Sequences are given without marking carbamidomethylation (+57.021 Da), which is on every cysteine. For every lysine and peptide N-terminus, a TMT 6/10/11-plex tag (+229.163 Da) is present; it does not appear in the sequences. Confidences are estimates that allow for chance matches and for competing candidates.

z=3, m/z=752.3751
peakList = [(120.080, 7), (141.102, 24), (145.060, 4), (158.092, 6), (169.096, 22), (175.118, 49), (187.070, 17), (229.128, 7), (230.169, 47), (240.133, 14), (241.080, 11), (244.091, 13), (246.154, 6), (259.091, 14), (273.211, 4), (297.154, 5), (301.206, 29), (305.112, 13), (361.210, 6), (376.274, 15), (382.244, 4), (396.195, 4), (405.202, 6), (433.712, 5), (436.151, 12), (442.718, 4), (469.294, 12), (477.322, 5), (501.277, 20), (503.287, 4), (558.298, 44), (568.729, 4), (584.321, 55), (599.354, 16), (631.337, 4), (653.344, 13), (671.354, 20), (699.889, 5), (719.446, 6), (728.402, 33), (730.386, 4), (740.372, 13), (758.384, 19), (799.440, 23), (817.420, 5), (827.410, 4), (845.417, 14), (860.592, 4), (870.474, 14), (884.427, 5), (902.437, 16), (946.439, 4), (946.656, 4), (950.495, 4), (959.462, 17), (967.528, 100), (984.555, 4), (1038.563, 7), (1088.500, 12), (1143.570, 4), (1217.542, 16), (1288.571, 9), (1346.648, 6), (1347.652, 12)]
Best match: APADSSSGGEEAPAAGLGPGTAR
P(correct): 99%
Mods: only the fixed ones
Precursor error: +0.3 ppm
Explained intensity: 82%
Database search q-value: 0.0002
From protein: Uncharacterized protein (CHLRE_06g278253v5, A0A2K3DPA1)
Taxon: Chlamydomonas reinhardtii
Precursor neutral mass: 2254.103 Da
Residues the ladder does not order: P2-A3, G16-L17, P19-T21
Peak annotations: 141.102 (internal PA-CO) | 145.060 (internal SG) | 158.092 (y1-NH3) | 169.096 (internal PA) | 175.118 (y1) | 187.070 (internal AD) | 229.128 (y2-NH3) | 230.169 (whole tag) | 240.133 (internal APA) | 241.080 (internal EE-H2O) | 244.091 (internal GGE) | 246.154 (y2) | 259.091 (internal EE) | 273.211 (a1) | 297.154 (internal PAAG) | 301.206 (b1) | 469.294 (b3) | 501.277 (y5) | 558.298 (y6) | 584.321 (b4) | 653.344 (b5-H2O) | 671.354 (b5) | 728.402 (y8) | 730.386 (a6) | 740.372 (b6-H2O) | 758.384 (b6) | 799.440 (y9) | 817.420 (a7) | 827.410 (b7-H2O) | 845.417 (b7) | 870.474 (y10) | 884.427 (b8-H2O) | 902.437 (b8) | 950.495 (y11-NH3) | 959.462 (b9) | 967.528 (y11) | 1038.563 (y12) | 1088.500 (b10) | 1217.542 (b11) | 1288.571 (b12)

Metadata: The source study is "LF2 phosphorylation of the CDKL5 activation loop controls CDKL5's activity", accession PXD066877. Sampled organism(s): Chlamydomonas reinhardtii. Sample conditions: method: TMT 6-plex, Q Exactive Plus. The digesting enzyme was trypsin. Fragmentation mode: HCD.